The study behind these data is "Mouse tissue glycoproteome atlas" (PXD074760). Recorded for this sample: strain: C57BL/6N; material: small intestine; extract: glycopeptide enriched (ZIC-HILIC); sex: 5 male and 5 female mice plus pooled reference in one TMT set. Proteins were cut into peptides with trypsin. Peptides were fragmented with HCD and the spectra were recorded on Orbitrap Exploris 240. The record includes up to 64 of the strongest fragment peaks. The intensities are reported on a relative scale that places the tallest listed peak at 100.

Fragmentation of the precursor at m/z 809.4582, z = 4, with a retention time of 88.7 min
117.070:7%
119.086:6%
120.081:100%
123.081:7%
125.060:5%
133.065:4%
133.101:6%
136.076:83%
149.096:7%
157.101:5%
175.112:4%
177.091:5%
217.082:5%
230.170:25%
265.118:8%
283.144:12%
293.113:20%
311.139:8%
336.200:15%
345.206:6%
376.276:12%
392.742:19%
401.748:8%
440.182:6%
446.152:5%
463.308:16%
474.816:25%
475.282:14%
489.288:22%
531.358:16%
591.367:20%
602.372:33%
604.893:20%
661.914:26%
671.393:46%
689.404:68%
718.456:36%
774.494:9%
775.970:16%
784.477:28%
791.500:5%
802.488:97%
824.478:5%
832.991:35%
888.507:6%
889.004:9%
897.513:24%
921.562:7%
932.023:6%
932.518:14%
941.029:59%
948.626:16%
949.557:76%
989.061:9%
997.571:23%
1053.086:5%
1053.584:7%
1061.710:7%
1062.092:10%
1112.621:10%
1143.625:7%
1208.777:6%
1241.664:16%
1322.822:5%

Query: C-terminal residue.
Residue: lysine (K).

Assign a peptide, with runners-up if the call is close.
- [TMT6plex]-STAISLFYELSENDLNFIK[TMT6plex]QSK[TMT6plex]: confident

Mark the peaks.
- y1, 376.276
- y2, 463.308
- y3, 591.367
- y4, 948.626
- y4++, 474.816
- y5, 1061.710
- y5++, 531.358
- y6, 1208.777
- y6++, 604.893
- y7, 1322.822
- y7++, 661.914
- y8++, 718.456
- y9++, 775.970
- y10++, 832.991
- y11++, 897.513
- y12++, 941.029
- y13++, 997.571
- y14++, 1062.092
- y15++, 1143.625
- b3, 489.288
- b4, 602.372
- b5, 689.404
- b6, 802.488
- b7, 949.557
- b8, 1112.621
- b9, 1241.664
- y10-NH3++, 824.478
- y11-H2O++, 888.507
- y11-NH3++, 889.004
- y12-H2O++, 932.023
- y12-NH3++, 932.518
- y13-NH3++, 989.061
- y14-H2O++, 1053.086
- y14-NH3++, 1053.584
- b5-H2O, 671.393
- b6-H2O, 784.477
- a6, 774.494
- a7, 921.562
- int. SE, 217.082
- int. YE-CO, 265.118
- int. FY-CO, 283.144
- int. YE, 293.113
- int. FY, 311.139
- int. FYE, 440.182
- int. SEND, 446.152
- F immonium, 120.081
- Y immonium, 136.076
- tag ion, 230.170

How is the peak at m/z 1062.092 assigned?
The m/z 1062.092 peak is y14++, meaning the last 14 residues (ELSENDLNFIKQSK), charge 2+.